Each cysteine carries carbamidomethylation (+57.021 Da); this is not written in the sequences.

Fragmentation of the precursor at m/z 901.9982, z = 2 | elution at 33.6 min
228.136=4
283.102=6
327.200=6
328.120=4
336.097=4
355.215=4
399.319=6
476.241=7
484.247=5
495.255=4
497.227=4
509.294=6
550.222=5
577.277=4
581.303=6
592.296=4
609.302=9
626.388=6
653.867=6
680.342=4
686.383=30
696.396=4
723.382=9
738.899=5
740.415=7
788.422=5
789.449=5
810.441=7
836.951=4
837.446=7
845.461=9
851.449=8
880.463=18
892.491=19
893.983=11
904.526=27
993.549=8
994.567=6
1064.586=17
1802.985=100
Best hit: LNVNGGAIALGHPLGGSGAK
Chance of being right: 0.90
Modifications: none
Theoretical neutral mass: 1801.9799 Da
Precursor error: +1.1 ppm
Intensity explained: 58%
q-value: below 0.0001
Precursor neutral mass: 1801.982 Da
Stretches of unproven order: N4-I8, G11-H12, P13-L14, G15-K20
Interpreted peaks:
228.136=4 b2+
283.102=6 ?
327.200=6 b3+
328.120=4 ?
336.097=4 ?
355.215=4 ?
399.319=6 ?
476.241=7 y6+
484.247=5 ?
495.255=4 ?
497.227=4 ?
509.294=6 ?
550.222=5 ?
577.277=4 ?
581.303=6 ?
592.296=4 ?
609.302=9 b7-NH3+
626.388=6 ?
653.867=6 ?
680.342=4 ?
686.383=30 y8+
696.396=4 ?
723.382=9 ?
738.899=5 y17++
740.415=7 ?
788.422=5 y18++
789.449=5 ?
810.441=7 b9+
836.951=4 y19-NH3++
837.446=7 y19-NH3++ iso1
845.461=9 y19++
851.449=8 ?
880.463=18 y10+
892.491=19 ?
893.983=11 ?
904.526=27 ?
993.549=8 y11+
994.567=6 ?
1064.586=17 y12+
1802.985=100 p+

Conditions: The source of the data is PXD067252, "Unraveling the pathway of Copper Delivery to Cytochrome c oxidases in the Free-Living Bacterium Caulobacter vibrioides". Origin (species): Caulobacter vibrioides NA1000. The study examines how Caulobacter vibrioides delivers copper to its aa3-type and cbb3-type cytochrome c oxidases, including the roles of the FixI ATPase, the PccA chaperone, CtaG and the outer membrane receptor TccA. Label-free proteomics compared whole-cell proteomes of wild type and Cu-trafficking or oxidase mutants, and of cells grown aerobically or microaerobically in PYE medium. Digestion enzyme: trypsin. Acquisition was done on timsTOF Pro.